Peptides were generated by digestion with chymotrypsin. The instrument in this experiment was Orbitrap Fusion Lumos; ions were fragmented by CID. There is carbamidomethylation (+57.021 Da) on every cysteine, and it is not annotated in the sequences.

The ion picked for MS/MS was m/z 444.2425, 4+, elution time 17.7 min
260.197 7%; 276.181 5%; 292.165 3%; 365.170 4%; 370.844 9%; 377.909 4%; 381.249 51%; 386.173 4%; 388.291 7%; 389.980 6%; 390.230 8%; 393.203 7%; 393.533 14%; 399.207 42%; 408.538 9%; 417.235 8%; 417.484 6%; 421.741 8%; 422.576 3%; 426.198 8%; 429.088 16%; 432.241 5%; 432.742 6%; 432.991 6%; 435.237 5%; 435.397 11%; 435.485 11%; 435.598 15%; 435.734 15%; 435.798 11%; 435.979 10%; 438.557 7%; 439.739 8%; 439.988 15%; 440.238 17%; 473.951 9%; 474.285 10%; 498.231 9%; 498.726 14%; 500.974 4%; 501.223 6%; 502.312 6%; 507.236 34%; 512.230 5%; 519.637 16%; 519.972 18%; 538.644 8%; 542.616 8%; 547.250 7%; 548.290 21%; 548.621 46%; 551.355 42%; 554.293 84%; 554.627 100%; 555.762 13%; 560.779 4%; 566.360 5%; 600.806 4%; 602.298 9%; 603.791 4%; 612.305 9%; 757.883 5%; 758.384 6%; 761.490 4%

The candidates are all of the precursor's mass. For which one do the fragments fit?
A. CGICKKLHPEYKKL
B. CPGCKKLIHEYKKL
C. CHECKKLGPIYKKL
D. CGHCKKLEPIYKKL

D
In terms of matched b and y ions, the counts are 10 for A, 9 for B, 14 for C and 20 for D.

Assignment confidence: 0.99
Assigned peaks: 260.197: y2; 276.181: y4^2; 370.844: b9^3; 377.909: y9^3; 381.249: y6^2; 386.173: b6^2; 388.291: y3; 389.980: y12^4; 390.230: y12^4 iso1; 408.538: b10^3; 439.739: precursor-18^4; 439.988: precursor-17^4; 440.238: precursor-17^4 iso1; 473.951: y11^3; 474.285: y11^3 iso1; 498.231: b8-18^2; 498.726: b8-17^2; 502.312: y8^2; 507.236: b8^2; 519.637: y12^3; 519.972: y12^3 iso1; 538.644: y13^3; 547.250: b9-17^2; 548.290: b13^3; 551.355: y4; 555.762: b9^2; 566.360: y9^2; 603.791: b10-17^2; 612.305: b10^2; 757.883: b12^2; 758.384: b12^2 iso1; 761.490: y6